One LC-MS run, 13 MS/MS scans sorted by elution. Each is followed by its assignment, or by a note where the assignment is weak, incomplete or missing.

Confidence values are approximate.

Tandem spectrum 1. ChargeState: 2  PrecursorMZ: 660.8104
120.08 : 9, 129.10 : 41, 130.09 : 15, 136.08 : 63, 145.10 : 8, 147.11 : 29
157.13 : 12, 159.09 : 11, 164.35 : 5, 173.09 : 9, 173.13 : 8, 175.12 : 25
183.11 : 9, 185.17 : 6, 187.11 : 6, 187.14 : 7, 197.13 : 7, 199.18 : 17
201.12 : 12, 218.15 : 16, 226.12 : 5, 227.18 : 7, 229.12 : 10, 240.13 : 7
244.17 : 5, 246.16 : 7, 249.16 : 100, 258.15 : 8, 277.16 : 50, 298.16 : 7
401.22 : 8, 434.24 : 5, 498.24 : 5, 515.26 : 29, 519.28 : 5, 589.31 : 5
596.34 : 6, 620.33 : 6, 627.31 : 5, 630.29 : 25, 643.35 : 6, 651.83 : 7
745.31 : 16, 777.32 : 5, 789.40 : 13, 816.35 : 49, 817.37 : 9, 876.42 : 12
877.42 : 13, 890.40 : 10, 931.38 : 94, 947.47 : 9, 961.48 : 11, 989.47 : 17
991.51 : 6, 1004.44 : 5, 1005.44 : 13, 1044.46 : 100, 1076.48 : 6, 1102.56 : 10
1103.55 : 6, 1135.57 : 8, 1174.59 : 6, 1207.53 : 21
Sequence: IYIDAN[Deamidated]N[Deamidated]NPER
Estimated confidence: confident, 98%
Next best: none
Intensity explained: 56%; Backbone bonds with an ion: 9 of 10; Observed mass: 1319.606 Da
What each peak is: 136.08 = imm Y; 175.12 = y1; 201.12 = internal-ID-CO; 229.12 = internal-ID; 249.16 = a2; 277.16 = b2; 401.22 = y3; 515.26 = y4; 630.29 = y5; 745.31 = y6; 816.35 = y7; 931.38 = y8; 1044.46 = y9; 1207.53 = y10

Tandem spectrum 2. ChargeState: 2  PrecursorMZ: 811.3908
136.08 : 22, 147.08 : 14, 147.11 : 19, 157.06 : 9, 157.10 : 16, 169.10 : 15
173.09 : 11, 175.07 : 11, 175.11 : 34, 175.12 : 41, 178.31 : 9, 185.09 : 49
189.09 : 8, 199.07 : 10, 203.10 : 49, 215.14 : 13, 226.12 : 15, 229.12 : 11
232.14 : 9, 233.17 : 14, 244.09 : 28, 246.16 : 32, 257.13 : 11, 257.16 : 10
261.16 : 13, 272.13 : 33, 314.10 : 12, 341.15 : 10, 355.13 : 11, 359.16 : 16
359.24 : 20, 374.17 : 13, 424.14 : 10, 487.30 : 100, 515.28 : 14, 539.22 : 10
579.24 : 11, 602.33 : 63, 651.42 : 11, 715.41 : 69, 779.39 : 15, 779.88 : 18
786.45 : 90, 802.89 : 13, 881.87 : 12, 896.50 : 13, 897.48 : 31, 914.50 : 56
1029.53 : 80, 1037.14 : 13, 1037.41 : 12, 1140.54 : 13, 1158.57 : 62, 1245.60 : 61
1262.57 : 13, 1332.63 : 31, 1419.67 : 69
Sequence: TTSSSEDQALN[Deamidated]QIAR
Estimated confidence: confident, 98%
Next best: none
Intensity explained: 72%; Backbone bonds with an ion: 13 of 14; Observed mass: 1620.767 Da
What each peak is: 147.08 = internal-SS-CO; 157.06 = internal-SS-H2O; 175.07 = internal-SS; 175.11 = a2; 175.12 = y1; 185.09 = b2-H2O; 189.09 = internal-TS; 203.10 = b2; 229.12 = internal-LN[Deamidated]; 244.09 = internal-DQ; 246.16 = y2; 272.13 = b3-H2O; 359.16 = b4-H2O; 359.24 = y3; 487.30 = y4; 602.33 = y5; 715.41 = y6; 786.45 = y7; 897.48 = y8-NH3; 914.50 = y8; 1029.53 = y9; 1158.57 = y10; 1245.60 = y11; 1332.63 = y12; 1419.67 = y13

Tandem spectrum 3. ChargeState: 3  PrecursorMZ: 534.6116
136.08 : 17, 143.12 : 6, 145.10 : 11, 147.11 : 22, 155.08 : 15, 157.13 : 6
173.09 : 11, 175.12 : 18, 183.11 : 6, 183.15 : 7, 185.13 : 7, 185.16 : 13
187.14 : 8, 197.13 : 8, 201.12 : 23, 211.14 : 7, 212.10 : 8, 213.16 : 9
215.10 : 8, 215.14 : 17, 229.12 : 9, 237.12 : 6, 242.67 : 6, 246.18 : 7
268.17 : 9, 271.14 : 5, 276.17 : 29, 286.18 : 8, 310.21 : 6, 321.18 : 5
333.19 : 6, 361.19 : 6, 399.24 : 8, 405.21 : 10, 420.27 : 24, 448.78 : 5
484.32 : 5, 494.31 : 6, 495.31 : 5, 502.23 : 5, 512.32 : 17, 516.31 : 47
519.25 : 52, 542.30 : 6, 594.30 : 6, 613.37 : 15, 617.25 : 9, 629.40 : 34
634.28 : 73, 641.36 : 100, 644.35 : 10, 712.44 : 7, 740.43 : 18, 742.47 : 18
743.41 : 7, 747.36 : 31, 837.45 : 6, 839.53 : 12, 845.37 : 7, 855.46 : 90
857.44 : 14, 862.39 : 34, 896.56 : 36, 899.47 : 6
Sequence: VR[Methyl]ELEVDLDNETR
Estimated confidence: possible, 45%
Next best: VRE[Methyl]LEVDLDNETR (possible, 45%)
The fragments leave the site open.
Observed mass: 1600.813 Da
What each peak is, taking the likeliest candidate: 175.12 = y1; 201.12 = internal-EV-CO; 215.10 = internal-VD; 229.12 = internal-EV; 276.17 = y2; 321.18 = b5++; 399.24 = b3; 405.21 = y3; 484.32 = a4; 494.31 = b4-H2O; 502.23 = y4-NH3; 512.32 = b4; 519.25 = y4; 613.37 = a5; 617.25 = y5-NH3; 634.28 = y5; 641.36 = b5; 712.44 = a6; 740.43 = b6; 747.36 = y6; 837.45 = b7-H2O; 845.37 = y7-NH3; 855.46 = b7; 862.39 = y7

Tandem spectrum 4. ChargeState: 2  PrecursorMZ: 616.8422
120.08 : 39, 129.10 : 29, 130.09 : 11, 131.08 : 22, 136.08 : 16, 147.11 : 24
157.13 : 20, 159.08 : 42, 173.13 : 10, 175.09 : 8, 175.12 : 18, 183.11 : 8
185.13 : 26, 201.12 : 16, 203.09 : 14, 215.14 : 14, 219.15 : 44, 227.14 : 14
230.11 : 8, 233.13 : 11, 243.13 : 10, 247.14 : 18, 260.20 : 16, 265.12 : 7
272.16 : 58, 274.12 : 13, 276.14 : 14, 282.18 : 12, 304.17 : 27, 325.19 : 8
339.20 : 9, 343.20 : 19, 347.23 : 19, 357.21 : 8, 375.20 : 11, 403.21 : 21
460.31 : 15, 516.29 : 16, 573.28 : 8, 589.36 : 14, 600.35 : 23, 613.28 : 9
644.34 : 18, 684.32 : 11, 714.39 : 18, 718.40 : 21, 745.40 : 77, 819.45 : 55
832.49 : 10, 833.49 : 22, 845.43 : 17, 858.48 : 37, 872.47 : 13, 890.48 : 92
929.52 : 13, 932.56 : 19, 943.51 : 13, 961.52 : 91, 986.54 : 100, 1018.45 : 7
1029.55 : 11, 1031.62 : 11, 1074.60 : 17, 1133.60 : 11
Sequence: none found
Observed mass: 1231.670 Da

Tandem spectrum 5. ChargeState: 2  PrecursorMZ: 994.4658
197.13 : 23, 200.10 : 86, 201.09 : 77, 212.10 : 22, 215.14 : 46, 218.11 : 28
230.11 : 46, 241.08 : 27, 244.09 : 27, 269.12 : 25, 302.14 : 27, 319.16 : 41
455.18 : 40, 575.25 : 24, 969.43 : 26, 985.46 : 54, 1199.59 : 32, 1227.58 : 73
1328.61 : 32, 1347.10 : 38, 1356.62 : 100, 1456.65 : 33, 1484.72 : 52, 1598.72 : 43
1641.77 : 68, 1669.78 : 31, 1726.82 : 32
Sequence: ELDDLNERLEEQGGATQA
Estimated confidence: probable, 90%
Next best: none
Intensity explained: 77%; Backbone bonds with an ion: 7 of 17; Observed mass: 1986.917 Da; Cleavage: one end was not made by the enzyme
What each peak is: 200.10 = y2-H2O; 201.09 = y2-NH3; 212.10 = internal-TQ-H2O; 215.14 = a2; 218.11 = y2; 230.11 = internal-TQ; 244.09 = internal-NE; 302.14 = y3-NH3; 319.16 = y3; 455.18 = b4-H2O; 985.46 = b8; 1199.59 = a10; 1227.58 = b10; 1356.62 = b11; 1484.72 = b12; 1598.72 = b14; 1641.77 = a15; 1669.78 = b15

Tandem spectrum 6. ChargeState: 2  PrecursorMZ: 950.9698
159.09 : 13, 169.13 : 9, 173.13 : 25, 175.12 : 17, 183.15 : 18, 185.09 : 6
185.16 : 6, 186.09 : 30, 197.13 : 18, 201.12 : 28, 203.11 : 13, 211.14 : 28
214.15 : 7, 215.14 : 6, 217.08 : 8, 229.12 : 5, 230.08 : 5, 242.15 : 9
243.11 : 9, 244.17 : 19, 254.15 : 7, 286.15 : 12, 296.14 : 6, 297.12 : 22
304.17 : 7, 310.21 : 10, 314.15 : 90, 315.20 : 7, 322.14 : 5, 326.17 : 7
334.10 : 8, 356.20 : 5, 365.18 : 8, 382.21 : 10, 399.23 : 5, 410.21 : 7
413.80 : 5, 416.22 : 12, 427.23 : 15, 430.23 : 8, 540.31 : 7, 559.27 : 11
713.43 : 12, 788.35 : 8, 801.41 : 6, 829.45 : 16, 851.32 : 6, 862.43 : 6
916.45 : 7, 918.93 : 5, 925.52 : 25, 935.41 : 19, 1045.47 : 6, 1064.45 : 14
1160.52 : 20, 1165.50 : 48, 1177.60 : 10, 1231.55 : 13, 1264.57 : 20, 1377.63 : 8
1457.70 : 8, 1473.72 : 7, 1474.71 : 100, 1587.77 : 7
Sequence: ANQLPLVTEFNDEN[Deamidated]APK
Estimated confidence: confident, 98%
Next best: none
Intensity explained: 64%; Backbone bonds with an ion: 12 of 16; Observed mass: 1899.925 Da
What each peak is: 173.13 = internal-VT-CO; 183.15 = internal-LP-CO; 186.09 = b2; 201.12 = internal-VT; 211.14 = internal-LP; 214.15 = internal-QL-CO; 230.08 = internal-ND; 242.15 = internal-QL; 243.11 = internal-NQ; 244.17 = y2; 286.15 = a3; 296.14 = b3-H2O; 297.12 = b3-NH3; 310.21 = internal-PLV; 314.15 = b3; 315.20 = y3; 356.20 = internal-NQL; 399.23 = a4; 410.21 = b4-NH3; 427.23 = b4; 430.23 = y4; 559.27 = y5; 788.35 = y7; 935.41 = y8; 1064.45 = y9; 1165.50 = y10; 1264.57 = y11; 1457.70 = y13-NH3; 1474.71 = y13

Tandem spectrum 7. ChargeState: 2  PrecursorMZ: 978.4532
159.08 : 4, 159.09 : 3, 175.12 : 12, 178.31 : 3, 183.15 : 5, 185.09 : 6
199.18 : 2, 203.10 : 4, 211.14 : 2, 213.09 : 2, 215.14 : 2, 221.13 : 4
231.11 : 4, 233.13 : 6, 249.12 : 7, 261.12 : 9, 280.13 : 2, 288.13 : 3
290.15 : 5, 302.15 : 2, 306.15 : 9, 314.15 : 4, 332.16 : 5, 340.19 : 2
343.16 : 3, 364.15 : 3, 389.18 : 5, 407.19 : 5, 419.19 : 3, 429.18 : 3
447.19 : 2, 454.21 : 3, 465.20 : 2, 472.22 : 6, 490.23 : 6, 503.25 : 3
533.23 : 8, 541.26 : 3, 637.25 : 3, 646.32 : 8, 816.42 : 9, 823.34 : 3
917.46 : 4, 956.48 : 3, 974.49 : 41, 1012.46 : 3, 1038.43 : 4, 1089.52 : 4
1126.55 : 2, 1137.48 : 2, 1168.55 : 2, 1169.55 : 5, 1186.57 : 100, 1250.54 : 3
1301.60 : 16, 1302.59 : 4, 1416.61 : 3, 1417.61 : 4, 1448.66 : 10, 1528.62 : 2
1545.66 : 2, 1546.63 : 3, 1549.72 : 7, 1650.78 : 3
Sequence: no confident match
Observed mass: 1954.892 Da

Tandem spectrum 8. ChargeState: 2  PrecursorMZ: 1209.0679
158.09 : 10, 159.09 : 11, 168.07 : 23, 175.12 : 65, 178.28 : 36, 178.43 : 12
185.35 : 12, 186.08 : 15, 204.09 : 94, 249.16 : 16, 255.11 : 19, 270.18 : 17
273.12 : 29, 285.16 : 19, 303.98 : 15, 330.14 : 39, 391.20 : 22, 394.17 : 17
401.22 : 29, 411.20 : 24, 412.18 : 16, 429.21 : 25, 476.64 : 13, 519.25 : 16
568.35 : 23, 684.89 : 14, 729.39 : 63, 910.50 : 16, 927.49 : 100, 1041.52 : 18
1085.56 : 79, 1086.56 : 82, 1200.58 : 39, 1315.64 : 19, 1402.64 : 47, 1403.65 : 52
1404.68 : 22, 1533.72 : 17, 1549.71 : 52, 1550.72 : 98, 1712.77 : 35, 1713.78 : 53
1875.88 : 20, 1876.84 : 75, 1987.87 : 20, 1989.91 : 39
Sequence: GSQGVIYYFGDDGTPMPLQTN[Deamidated]R
Estimated confidence: probable, 90%
Next best: none
Intensity explained: 40%; Backbone bonds with an ion: 10 of 21; Observed mass: 2416.121 Da
What each peak is: 158.09 = y1-NH3; 175.12 = y1; 255.11 = b3-H2O; 270.18 = internal-GVI; 273.12 = b3; 285.16 = internal-QGV; 330.14 = b4; 391.20 = y3; 401.22 = a5; 411.20 = b5-H2O; 412.18 = b5-NH3; 429.21 = b5; 519.25 = y4; 729.39 = y6; 1402.64 = y13; 1403.65 = y13 isotope; 1549.71 = y14; 1712.77 = y15; 1713.78 = y15 isotope

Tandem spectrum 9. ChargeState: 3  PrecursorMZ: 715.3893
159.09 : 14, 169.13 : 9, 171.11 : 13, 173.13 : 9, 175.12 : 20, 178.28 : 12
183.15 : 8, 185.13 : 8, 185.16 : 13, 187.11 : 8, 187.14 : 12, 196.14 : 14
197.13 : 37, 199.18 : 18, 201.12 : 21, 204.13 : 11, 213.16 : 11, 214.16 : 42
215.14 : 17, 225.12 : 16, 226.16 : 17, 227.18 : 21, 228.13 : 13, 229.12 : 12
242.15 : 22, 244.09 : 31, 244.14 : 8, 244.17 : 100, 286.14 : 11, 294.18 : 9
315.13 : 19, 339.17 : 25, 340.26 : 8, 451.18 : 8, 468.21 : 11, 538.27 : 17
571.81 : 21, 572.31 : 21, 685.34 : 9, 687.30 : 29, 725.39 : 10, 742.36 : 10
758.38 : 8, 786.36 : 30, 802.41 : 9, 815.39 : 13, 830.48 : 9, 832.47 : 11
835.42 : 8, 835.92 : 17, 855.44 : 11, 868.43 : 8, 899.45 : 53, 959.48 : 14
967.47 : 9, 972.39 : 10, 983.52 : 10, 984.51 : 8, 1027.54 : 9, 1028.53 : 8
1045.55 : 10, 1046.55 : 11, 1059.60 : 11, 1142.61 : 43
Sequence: QINEAFGIKPPFETDVIPK with an M+1 precursor
Estimated confidence: possible, 60%
Next best: something unlisted (possible, 40%)
Observed mass: 2143.146 Da (M+1 peak)
What each peak is: 214.16 = a2; 225.12 = b2-NH3; 226.16 = y2-H2O; 242.15 = b2; 244.17 = y2; 315.13 = internal-NEA; 339.17 = b3-NH3; 468.21 = b4-NH3; 538.27 = b5-H2O; 571.81 = y10++; 572.31 = y10++ isotope; 685.34 = b6-H2O; 687.30 = internal-PPFETD; 835.42 = b15-H2O++; 835.92 = b15-H2O++ isotope; 855.44 = b8-H2O; 983.52 = b9-H2O; 984.51 = b9-NH3; 1028.53 = y9-NH3; 1142.61 = y10

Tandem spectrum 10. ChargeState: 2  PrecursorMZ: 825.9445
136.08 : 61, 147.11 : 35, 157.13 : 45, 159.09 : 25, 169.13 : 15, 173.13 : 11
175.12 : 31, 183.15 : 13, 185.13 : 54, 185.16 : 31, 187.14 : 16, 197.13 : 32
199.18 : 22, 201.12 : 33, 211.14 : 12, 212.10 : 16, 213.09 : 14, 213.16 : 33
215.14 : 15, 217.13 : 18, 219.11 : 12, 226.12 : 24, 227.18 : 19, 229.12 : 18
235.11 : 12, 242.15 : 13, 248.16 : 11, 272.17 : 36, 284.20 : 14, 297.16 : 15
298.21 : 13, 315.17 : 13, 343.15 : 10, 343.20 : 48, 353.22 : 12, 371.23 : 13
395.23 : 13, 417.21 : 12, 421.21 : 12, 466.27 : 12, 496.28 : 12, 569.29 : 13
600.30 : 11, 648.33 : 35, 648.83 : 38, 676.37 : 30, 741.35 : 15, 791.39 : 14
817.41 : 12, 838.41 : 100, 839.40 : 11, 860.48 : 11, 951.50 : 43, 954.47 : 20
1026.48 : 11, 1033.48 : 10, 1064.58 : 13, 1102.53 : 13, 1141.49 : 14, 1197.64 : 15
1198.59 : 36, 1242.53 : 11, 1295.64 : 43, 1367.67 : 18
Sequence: AIVN[Deamidated]STILPNMTFTK
Estimated confidence: probable, 90%
Next best: none
Intensity explained: 26%; Backbone bonds with an ion: 10 of 14; Observed mass: 1649.874 Da
What each peak is: 147.11 = y1; 157.13 = a2; 185.13 = b2; 248.16 = y2; 284.20 = b3; 395.23 = y3; 496.28 = y4; 569.29 = b6-H2O; 741.35 = y6; 838.41 = y7; 951.50 = y8; 1064.58 = y9

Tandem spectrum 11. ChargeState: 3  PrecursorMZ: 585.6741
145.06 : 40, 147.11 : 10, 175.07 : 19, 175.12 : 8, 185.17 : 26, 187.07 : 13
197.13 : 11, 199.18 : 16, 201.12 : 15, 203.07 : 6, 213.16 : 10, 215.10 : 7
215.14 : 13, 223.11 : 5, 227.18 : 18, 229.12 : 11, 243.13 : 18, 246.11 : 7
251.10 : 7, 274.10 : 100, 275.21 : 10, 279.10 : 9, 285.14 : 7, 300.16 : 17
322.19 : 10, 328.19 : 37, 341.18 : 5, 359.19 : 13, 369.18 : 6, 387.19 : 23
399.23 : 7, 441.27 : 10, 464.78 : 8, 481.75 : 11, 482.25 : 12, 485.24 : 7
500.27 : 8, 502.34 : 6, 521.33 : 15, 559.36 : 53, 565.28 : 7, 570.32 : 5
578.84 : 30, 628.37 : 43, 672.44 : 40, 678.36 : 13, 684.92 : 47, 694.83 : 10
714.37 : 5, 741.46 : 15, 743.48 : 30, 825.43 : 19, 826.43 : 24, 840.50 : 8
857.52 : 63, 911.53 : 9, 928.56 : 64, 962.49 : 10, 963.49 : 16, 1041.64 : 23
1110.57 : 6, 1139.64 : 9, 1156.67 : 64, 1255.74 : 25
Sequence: ISGELVRWNATRKPK
Estimated confidence: likely, 80%
Next best: something unlisted (unlikely, 20%)
Observed mass: 1754.000 Da
What each peak is: 147.11 = y1; 201.12 = b2; 274.10 = internal-SGE; 300.16 = internal-GEL; 359.19 = a4; 369.18 = b4-H2O; 387.19 = b4; 399.23 = internal-GELV; 500.27 = b5; 570.32 = y9-NH3++; 578.84 = y9++; 628.37 = y10++; 684.92 = y11++; 1139.64 = y9-NH3; 1156.67 = y9; 1255.74 = y10

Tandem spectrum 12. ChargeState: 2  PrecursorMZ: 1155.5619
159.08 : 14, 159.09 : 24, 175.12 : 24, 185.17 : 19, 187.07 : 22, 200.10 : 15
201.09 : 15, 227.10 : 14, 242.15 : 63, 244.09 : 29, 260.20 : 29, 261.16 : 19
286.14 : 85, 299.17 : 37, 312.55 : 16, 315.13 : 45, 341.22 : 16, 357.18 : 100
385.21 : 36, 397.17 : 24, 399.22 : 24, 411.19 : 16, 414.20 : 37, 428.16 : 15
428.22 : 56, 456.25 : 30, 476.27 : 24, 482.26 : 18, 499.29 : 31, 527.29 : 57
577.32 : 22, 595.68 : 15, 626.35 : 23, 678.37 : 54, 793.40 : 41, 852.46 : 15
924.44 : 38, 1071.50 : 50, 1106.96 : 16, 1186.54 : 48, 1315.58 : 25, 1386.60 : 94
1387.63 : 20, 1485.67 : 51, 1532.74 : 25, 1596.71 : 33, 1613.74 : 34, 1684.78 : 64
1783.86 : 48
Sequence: LQN[Deamidated]GVIAQVAEDFMDTTTN[Deamidated]LK
Estimated confidence: likely, 80%
Next best: LQN[Deamidated]GIVAQVAEDFMDTTTN[Deamidated]LK (unlikely, 20%)
The peaks leave doubt about the order of one residue pair.
Observed mass: 2309.109 Da
What each peak is, taking the likeliest candidate: 200.10 = internal-AQ; 201.09 = internal-AE; 242.15 = b2; 244.09 = internal-QN[Deamidated]; 260.20 = y2; 299.17 = internal-AQV; 357.18 = b3; 385.21 = internal-N[Deamidated]GVI; 397.17 = b4-NH3; 414.20 = b4; 428.22 = internal-QVAE; 476.27 = y4; 577.32 = y5; 626.35 = b6; 678.37 = y6; 793.40 = y7; 924.44 = y8; 1071.50 = y9; 1186.54 = y10; 1315.58 = y11; 1386.60 = y12; 1485.67 = y13; 1596.71 = y14-NH3; 1613.74 = y14; 1684.78 = y15

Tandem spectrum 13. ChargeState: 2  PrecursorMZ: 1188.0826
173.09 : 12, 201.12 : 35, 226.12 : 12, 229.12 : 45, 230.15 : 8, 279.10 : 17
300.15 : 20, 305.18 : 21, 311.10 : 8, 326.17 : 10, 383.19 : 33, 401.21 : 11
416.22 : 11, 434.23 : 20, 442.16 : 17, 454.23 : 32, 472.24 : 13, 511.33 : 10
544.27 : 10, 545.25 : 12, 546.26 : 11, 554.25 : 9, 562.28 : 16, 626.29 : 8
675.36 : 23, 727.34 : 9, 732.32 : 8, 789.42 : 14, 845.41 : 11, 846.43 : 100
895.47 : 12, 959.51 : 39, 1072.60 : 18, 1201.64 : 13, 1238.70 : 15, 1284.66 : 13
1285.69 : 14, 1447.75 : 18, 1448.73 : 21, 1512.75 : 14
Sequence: ELATAYDIYMELLGNLQEGTK with an M+3 precursor
Estimated confidence: probable, 90%
Next best: none
Intensity explained: 56%; Backbone bonds with an ion: 9 of 20; Observed mass: 2374.151 Da (M+3 peak)
What each peak is: 173.09 = internal-AT; 201.12 = internal-DI-CO; 229.12 = internal-DI; 230.15 = y2-H2O; 279.10 = internal-YD; 305.18 = y3; 416.22 = y4-H2O; 434.23 = y4; 544.27 = y5-H2O; 545.25 = y5-NH3; 562.28 = y5; 675.36 = y6; 789.42 = y7; 846.43 = y8; 959.51 = y9; 1072.60 = y10; 1201.64 = y11

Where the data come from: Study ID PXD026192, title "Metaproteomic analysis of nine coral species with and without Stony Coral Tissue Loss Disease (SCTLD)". Conditions of this sample: organism: Pseudodiploria clivosa; material: coral nubbin (tissue with skeleton). Protease: trypsin. The experiment used Orbitrap Fusion Lumos as its mass spectrometer.